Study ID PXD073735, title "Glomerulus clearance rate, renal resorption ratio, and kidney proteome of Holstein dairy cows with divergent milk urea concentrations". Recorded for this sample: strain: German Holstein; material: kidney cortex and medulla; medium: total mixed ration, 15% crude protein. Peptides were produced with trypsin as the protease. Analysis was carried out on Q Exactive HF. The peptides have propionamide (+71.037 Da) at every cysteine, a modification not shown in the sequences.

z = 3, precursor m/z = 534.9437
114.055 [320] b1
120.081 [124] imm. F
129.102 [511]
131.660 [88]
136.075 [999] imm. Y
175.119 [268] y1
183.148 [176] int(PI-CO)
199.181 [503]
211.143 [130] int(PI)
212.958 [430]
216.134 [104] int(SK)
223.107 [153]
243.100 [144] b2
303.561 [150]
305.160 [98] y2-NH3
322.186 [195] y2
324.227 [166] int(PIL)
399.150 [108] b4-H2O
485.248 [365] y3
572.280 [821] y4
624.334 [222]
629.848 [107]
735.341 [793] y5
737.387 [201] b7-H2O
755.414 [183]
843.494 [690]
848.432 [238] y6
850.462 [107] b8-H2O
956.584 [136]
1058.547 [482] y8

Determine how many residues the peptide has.
13 residues long.

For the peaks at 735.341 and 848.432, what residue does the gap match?
Gap 113.091: leucine or isoleucine (L/I), residue mass 113.084.

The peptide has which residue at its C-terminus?
Residue: arginine (R).

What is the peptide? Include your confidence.
- [Acetyl]-AESSKPILYSYFR [99%]